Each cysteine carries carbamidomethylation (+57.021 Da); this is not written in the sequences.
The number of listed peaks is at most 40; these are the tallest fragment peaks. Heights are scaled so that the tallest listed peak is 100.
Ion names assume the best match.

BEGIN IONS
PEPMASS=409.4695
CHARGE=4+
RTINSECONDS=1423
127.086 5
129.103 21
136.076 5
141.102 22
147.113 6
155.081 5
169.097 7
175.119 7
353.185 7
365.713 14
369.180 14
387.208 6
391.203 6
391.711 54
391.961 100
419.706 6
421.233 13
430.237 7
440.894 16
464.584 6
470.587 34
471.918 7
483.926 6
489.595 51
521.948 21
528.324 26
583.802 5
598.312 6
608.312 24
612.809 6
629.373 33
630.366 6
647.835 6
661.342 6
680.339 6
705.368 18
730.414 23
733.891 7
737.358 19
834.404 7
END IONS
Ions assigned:
* 147.11 = y1
* 528.32 = y5
* 629.37 = y6
* 730.41 = y7
* 365.71 = y7++
* 430.24 = y8++
* 705.37 = y13++
* 470.59 = y13+++
* 733.89 = y14++
* 489.60 = y14+++
* 521.95 = y15+++
* 391.71 = y15++++
* 169.10 = b2
* 440.89 = b13+++
* 129.10 = y1-H2O
* 421.23 = y8-H2O++
* 141.10 = a2
* 127.09 = internal PG-CO
* 155.08 = internal PG
* 680.34 = internal PRPAEE
* 391.96 = y15++++ 13C
Shortlist:
1) APGPRPAEETTGRAPK 0.99
PTMs: none; Molecular formula: C69H115N23O23; Calculated monoisotopic mass: 1633.8536 Da; Protein match: Mitogen-activated protein kinase kinase kinase 14 (MAP3K14, Q99558); Observed mass: 1633.849 Da

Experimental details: Sample origin: Homo sapiens. Digestion enzyme: trypsin. The fragments were produced by HCD.